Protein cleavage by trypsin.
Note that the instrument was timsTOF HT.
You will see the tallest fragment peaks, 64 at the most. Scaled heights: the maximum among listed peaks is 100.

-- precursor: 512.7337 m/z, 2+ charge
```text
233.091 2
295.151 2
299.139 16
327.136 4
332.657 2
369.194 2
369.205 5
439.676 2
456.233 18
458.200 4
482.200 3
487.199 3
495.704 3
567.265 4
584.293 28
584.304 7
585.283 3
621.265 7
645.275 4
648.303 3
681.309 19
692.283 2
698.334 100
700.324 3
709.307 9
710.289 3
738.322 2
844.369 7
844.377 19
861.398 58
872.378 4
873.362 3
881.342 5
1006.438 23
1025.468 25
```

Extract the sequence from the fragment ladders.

Precursor m/z 512.7337, charge 2+, neutral mass 1023.453 Da.

y ions, from the C-terminus, starting at water plus a proton (19.018):
y 369.205: +350.187 = an unresolved gap
y 456.233: +87.028 = S
y 584.293: +128.060 = Q
y 698.334: +114.041 = N
y 861.398: +163.064 = Y
Remainder from the last y ion to MH+: 163.06 = Y

Partial sequence: YYNQS[350.187].

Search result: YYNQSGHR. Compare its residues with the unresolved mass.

350.187: GHR, 350.181 by calculation
Its calculated mass is 1023.452 Da, and the precursor gives 1023.453.

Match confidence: almost certain
Peak identities: 369.205 is y3; 456.233 is y4; 584.293 is y5; 698.334 is y6; 861.398 is y7; 327.136 is b2; 295.151 is y2-NH3; 567.265 is y5-NH3; 681.309 is y6-NH3; 844.369 is y7-NH3; 299.139 is a2